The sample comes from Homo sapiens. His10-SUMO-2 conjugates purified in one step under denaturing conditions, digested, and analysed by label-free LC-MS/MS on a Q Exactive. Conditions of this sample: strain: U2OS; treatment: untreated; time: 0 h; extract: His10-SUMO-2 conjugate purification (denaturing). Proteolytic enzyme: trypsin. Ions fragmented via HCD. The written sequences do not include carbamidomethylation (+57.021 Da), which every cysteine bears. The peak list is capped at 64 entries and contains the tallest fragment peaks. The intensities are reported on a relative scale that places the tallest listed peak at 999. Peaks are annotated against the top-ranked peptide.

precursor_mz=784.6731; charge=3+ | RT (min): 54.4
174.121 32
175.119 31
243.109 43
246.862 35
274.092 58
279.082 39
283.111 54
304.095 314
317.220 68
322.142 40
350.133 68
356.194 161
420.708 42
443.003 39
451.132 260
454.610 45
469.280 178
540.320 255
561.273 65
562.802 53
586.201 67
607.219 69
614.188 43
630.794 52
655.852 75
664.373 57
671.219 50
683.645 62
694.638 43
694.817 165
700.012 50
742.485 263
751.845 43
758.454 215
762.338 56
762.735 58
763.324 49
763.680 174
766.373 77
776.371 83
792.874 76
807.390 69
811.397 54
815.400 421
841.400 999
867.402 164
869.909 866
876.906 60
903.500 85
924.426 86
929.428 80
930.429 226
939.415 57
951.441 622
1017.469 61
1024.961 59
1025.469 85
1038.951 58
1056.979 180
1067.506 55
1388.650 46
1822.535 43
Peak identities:
175.119	y1
815.400	y8
930.429	y9
694.817	y13(2+)
792.874	y15(2+)
841.400	y16(2+)
869.909	y17(2+)
951.441	y18(2+)
1024.961	y19(2+)
683.645	y19(3+)
304.095	b3
451.132	b4
614.188	b5
671.219	b6
607.219	b6-CH4SO
586.201	a5
279.082	MM(+15.99) internal
322.142	GTY internal
1025.469	y19(2+) M+1
Proposed peptide: DGMM(+15.99)YGPPVGTYHDPSAQEAGR
Conf.: 90%
Calculated mass: 2350.9947 Da; Mass error: +1.2 ppm; Cleavages seen: 9 of 21; Order taken from the database: D1-M3, P8-V9, G10-H13, P15-G21